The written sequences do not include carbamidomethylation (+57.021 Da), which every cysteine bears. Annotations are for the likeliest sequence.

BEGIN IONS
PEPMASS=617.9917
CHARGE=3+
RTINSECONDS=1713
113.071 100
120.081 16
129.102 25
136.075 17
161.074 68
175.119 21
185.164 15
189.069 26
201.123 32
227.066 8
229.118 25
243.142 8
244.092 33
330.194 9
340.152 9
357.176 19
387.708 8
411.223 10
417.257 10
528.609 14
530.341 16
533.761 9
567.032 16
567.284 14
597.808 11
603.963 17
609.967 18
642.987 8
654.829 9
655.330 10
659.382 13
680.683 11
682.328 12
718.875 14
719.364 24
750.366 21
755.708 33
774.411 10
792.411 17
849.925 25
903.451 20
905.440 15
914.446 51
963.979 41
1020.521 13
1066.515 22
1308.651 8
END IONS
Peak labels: nothing assigned
Proposed peptide: no reliable match
Neutral mass: 1850.953 Da

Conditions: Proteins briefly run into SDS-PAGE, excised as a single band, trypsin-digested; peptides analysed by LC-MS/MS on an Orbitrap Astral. Sample details: material: biological traces on historical clothing; extract: SDS-PAGE single band, trypsin digest. Protein cleavage by trypsin. The instrument used was Orbitrap Astral.